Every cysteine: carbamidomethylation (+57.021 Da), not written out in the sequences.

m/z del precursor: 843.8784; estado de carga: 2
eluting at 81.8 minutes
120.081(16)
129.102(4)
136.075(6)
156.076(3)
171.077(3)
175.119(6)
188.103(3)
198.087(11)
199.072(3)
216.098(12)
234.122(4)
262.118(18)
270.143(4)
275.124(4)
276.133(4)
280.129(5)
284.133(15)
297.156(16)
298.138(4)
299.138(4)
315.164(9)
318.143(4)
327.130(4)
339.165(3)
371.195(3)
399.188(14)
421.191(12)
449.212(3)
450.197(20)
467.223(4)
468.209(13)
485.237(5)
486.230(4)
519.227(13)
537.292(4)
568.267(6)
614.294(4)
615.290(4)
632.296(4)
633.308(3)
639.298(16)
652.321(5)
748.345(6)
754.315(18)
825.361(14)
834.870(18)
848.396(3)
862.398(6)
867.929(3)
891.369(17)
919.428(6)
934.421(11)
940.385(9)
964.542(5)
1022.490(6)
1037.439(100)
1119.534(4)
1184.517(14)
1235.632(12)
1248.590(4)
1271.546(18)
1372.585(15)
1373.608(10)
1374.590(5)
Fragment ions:
120.081: immonium F
188.103: a2
198.087: b2-18
199.072: b2-17
216.098: b2
275.124: HH internal
284.133: y2
297.156: b3-18
298.138: b3-17
315.164: b3
399.188: b4-17
421.191: y3
485.237: b5-18
519.227: y9(2+)
568.267: y4
632.296: b6-18
639.298: y5
754.315: y6
825.361: y7
834.870: p-18(2+)
862.398: b8
940.385: y8
1037.439: y9
1184.517: y10
1271.546: y11
1372.585: y12
Best hit: QSVTSFPDADAFHHQ (prob. 0.99)
Chemical formula: C74H103N21O25; Mass error: -0.7 ppm; Backbone bonds with an ion: 12 of 14; Source protein: Emerin (EMD, P50402); Location: 119-133; Protein's organism: Homo sapiens; Measured neutral mass: 1685.742 Da; Stretches of unproven order: Q1-S2, H14-Q15

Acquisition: The origin of the sample is Homo sapiens. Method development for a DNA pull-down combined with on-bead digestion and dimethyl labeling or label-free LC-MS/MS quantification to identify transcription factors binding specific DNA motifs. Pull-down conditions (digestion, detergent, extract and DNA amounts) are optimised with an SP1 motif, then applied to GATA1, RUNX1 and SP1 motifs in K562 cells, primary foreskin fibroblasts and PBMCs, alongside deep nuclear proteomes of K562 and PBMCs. Conditions of this sample: strain: K562; treatment: none (nuclear proteome); extract: nuclear extract, FASP digest; method: label-free, SAX fractionation; fraction: SAX pH 6. Tandem mass spectra were obtained by HCD.